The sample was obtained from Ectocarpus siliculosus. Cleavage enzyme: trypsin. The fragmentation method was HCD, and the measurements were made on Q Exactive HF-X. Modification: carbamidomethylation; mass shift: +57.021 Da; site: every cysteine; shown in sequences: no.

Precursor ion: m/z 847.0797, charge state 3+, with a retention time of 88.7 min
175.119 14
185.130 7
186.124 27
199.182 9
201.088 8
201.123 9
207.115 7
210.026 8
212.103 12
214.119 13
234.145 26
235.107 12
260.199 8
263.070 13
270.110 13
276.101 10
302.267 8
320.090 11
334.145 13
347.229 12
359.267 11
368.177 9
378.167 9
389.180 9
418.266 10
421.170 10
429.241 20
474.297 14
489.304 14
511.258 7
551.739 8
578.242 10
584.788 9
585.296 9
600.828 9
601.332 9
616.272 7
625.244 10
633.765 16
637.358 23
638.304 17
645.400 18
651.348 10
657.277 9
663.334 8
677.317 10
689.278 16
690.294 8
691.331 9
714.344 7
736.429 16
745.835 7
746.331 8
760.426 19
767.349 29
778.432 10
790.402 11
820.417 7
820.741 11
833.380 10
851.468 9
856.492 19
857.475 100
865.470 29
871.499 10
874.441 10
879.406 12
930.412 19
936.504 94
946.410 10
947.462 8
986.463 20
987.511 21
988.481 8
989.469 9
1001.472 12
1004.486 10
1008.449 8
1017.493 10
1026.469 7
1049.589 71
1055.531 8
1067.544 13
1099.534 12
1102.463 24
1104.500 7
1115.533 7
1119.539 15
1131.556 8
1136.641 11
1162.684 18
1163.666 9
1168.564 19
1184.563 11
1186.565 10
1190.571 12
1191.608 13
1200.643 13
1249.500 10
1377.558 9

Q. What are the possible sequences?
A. MVHNGVEYGDM(+15.99)QLIAEVYDVLK
Confidence in the match: confident, 99%

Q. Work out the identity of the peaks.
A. y2 +LK 260.20 | y3 +V 359.27 | y4 +D 474.30 | y5 +Y 637.36 | y6 +V 736.43 | y7 +E 865.47 | y8 +A 936.50 | y9 +I 1049.59 | y10 +L 1162.68 | b3 +MVH 368.18 | b6 +NGV 638.30 | b7 +E 767.35 | b8 +Y 930.41 | b10 +GD 1102.46 | b10(2+) 551.74 | b11 +M(+15.99) 1249.50 | b11(2+) 625.24 | b12 +Q 1377.56 | b12(2+) 689.28 | b13(2+) +L 745.84 | internal GDM(+15.99) 320.09 | internal VYD 378.17 | b13(2+)+i 746.33